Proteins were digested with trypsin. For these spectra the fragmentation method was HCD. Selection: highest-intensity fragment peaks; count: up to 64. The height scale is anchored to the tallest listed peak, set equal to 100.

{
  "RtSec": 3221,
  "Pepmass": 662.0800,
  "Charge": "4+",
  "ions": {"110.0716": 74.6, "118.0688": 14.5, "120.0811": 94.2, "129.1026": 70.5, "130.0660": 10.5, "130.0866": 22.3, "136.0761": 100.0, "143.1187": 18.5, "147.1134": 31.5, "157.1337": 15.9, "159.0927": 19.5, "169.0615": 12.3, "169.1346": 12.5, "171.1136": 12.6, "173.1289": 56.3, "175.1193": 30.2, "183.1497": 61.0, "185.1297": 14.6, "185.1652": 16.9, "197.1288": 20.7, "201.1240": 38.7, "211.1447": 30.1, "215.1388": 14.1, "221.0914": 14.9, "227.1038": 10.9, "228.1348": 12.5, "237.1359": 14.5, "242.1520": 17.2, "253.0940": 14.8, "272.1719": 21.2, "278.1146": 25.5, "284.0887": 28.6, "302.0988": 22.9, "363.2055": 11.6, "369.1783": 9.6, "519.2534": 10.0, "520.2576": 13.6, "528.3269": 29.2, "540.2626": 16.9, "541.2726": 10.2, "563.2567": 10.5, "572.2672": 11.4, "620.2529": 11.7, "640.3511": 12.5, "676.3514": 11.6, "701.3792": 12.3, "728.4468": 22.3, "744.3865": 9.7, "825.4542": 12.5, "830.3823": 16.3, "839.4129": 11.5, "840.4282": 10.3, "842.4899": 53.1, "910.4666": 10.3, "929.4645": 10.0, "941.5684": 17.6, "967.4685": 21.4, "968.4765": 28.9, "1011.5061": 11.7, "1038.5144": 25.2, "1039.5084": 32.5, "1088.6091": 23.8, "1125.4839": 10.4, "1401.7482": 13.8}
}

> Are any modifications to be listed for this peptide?
Modifications to report: none.

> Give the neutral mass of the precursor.
The calculation (m/z − 1.00728) × 4 returns 2644.291 Da.

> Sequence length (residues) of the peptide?
23 amino acid residues.

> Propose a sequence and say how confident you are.
1) EGDLPLYGFHDPESFVNSIQKPR (prob. 0.99)

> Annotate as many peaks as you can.
Imm-H = 110.07; Imm-F = 120.08; Imm-Y = 136.08; b2-H2O = 169.06; int SI-CO = 173.13; y1 = 175.12; int LP-CO = 183.15; int SI = 201.12; int LP = 211.14; int YG = 221.09; int PE = 227.10; int IQ = 242.15; int HD = 253.09; y2 = 272.17; b3-H2O = 284.09; b3 = 302.10; y4 = 528.33; y12++ = 701.38; y6 = 728.45; y19+++ = 744.39; y7-NH3 = 825.45; y22+++ = 839.41; y7 = 842.49; y16++ = 929.46; y8 = 941.57; y9 = 1088.61; y12 = 1401.75

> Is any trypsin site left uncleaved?
It has none.